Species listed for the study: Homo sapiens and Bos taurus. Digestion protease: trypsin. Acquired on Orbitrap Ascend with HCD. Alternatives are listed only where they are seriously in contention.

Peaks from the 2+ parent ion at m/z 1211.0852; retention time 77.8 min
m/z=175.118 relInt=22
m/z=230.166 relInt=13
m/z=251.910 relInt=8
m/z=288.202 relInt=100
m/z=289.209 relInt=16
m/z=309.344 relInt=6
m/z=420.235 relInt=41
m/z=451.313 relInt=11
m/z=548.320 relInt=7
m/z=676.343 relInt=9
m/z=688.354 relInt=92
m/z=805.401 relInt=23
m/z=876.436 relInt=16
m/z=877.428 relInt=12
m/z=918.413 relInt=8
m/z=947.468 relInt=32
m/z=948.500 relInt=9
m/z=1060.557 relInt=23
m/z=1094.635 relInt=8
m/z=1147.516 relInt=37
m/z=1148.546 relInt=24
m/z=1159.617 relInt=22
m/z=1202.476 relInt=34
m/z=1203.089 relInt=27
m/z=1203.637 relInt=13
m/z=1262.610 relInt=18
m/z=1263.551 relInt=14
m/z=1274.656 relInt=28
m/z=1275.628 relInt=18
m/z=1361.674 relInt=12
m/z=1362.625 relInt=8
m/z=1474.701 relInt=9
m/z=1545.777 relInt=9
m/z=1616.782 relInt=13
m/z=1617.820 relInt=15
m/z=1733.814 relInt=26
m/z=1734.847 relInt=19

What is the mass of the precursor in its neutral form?
In daltons, 2420.156, from (m/z − 1.00728) × 2.

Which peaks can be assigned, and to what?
[(175.118, "y1"), (288.202, "y2"), (688.354, "y6"), (1147.516, "y10"), (1474.701, "y13"), (1545.777, "y14"), (1616.782, "y15"), (420.235, "b1"), (676.343, "b3"), (805.401, "b4"), (876.436, "b5"), (947.468, "b6"), (1060.557, "b7"), (1159.617, "b8"), (1274.656, "b9"), (1733.814, "b13")]

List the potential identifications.
* [TMTpro]-DQQEAALVDMVNDGVEDLR (99%)

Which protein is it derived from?
Glutathione S-transferase P (GSTP1, P09211, Homo sapiens), residues 83 to 101; it is shared, with other genes numbering 2.

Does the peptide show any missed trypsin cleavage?
Missed cleavages: none.